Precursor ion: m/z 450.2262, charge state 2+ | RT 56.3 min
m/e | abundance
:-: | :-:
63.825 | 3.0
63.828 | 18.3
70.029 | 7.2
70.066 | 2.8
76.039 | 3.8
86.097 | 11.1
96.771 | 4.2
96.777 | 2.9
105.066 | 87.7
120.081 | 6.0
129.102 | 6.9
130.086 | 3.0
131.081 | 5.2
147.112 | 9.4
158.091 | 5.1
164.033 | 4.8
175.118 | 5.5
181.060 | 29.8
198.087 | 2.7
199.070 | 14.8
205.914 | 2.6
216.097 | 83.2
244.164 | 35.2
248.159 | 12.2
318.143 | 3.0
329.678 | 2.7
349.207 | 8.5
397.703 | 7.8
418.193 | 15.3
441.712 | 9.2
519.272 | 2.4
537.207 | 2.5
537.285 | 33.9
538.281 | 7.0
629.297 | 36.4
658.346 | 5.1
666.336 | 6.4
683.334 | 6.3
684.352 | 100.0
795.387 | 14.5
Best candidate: SQFSTTTK (confidence 0.99)
PTMs: none
Elemental formula: C38H62N10O15
Theoretical neutral mass: 898.4396 Da
Error: -2.0 ppm
Bonds covered: 5 of 7
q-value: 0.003
Cleavage: one end was not made by the enzyme
Order taken from the database: S1-Q2, S4-T5
Annotation: 120.08 (immonium F); 129.10 (y1-H2O); 130.09 (y1-NH3); 147.11 (y1); 198.09 (b2-H2O); 199.07 (b2-NH3); 216.10 (b2); 248.16 (y2); 349.21 (y3); 397.70 (y7-H2O++); 441.71 (p-NH3++); 519.27 (y5-H2O); 537.29 (y5); 666.34 (y6-H2O); 684.35 (y6); 795.39 (y7-NH3)

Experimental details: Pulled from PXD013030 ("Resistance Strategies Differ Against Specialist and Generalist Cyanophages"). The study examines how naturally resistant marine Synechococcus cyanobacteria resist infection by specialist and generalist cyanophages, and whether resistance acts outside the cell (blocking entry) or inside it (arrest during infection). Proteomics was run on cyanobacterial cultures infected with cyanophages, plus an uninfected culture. Recorded for this sample: organism: Synechococcus; treatment: cyanophage infection. The protease used was trypsin. Fragment spectra were generated by HCD and measured on Q Exactive.